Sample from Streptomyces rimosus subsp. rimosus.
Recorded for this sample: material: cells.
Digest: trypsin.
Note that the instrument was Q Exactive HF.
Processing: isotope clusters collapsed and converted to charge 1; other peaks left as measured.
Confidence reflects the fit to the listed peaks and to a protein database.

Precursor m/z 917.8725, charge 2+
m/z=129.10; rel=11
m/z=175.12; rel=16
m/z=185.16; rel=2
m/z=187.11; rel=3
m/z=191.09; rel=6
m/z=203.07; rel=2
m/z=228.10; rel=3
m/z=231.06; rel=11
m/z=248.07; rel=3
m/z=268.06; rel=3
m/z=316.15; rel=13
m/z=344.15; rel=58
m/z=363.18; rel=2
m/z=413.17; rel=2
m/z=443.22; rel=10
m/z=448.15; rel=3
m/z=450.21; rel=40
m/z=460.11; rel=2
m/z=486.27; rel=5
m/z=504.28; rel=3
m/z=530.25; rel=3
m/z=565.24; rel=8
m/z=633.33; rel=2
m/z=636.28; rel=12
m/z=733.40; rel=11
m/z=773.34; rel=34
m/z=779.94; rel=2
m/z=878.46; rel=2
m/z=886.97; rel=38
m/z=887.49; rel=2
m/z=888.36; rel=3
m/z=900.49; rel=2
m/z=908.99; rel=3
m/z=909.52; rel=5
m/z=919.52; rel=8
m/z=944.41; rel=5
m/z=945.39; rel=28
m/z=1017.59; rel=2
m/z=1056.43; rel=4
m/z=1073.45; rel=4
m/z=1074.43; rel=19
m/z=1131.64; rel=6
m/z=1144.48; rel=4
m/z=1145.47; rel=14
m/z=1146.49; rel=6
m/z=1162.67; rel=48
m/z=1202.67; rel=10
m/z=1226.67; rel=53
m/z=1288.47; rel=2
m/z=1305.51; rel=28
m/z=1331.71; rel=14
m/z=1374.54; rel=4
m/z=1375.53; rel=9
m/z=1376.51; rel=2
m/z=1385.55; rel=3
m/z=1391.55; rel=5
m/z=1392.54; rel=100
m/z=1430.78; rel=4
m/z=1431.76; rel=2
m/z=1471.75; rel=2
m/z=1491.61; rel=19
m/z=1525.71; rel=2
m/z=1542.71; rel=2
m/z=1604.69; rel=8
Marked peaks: y1 +R (175.12), y3 +GM (363.18), y4 +S (450.21), y5 +D (565.24), y6 +A (636.28), y7 +H (773.34), y8 +N(+0.98) (888.36), y9 +G (945.39), y10 +E (1074.43), y11 +A (1145.47), y12 +C(+57.02) (1305.51), y13 +S (1392.54), y14 +V (1491.61), y15 +L (1604.69), b2 +DD (231.06), b3 +L (344.15), b4 +V (443.22), b5 +S (530.25), y10-H2O (1056.43), y12-NH3 (1288.47), a2 (203.07), a3 (316.15), VS internal (187.11), SC(+57.02) internal (248.07), SC(+57.02)AE internal (448.15)
Peptide call: DDLVSC(+57.02)AEGN(+0.98)HADSGMR
Est. probability: 0.99
Formula: C70H111N23O31S2
Theoretical neutral mass: 1833.7258 Da
Precursor mass error: +2.5 ppm
Intensity explained: 60%
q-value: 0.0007
Measured neutral mass: 1833.730 Da